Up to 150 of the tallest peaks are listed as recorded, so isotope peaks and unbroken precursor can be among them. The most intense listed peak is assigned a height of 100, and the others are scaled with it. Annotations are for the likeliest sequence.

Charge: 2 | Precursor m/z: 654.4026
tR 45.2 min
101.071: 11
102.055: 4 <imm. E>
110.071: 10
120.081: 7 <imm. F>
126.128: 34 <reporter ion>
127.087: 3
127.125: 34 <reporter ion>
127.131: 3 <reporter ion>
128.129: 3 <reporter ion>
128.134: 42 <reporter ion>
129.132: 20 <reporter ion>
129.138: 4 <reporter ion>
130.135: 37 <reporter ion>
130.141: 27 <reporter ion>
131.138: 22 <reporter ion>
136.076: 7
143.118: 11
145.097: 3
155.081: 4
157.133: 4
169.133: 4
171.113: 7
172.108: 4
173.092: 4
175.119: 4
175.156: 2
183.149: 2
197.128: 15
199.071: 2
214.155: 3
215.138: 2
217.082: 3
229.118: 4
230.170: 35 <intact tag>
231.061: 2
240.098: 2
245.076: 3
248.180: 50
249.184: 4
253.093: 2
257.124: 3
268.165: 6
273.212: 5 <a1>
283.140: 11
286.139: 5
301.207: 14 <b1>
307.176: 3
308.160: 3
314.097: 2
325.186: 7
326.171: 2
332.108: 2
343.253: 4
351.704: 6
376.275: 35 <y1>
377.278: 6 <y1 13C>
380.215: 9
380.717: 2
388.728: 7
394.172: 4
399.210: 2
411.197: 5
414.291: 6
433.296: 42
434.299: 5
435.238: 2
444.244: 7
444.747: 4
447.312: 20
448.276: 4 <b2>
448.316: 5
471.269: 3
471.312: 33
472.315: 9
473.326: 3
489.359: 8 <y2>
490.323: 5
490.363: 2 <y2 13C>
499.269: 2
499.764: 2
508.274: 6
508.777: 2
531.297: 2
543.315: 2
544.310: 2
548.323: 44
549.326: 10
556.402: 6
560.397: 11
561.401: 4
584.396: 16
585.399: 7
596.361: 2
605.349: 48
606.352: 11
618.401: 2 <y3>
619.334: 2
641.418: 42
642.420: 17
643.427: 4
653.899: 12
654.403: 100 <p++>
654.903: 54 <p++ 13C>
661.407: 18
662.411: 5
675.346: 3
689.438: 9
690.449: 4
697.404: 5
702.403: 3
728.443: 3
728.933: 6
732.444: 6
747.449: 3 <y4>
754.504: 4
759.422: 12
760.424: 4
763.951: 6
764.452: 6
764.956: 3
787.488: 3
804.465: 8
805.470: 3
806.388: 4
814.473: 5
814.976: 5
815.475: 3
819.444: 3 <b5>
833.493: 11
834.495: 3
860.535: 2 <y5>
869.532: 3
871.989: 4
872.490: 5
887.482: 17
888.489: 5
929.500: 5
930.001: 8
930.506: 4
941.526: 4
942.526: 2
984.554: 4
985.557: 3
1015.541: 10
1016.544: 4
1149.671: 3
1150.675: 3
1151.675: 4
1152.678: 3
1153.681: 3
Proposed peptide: [TMT6plex]-AFLEELK[TMT6plex] 90%
Modifications: a TMT 6/10/11-plex tag on the N-terminus and a TMT 6/10/11-plex tag on K7
Share of listed intensity explained: 36%
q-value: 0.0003
Source protein: Methylenetetrahydrofolate reductase (metF, A0A6P1ZMM6)
Residues: 230-236
Organism: Oceanidesulfovibrio marinus
Precursor neutral mass: 1306.791 Da
Stretches of unproven order: none

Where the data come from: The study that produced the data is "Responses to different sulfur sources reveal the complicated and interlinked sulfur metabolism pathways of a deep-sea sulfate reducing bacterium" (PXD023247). Species sampled: Oceanidesulfovibrio marinus. Enzyme: trypsin. These are HCD spectra acquired on Q Exactive Plus.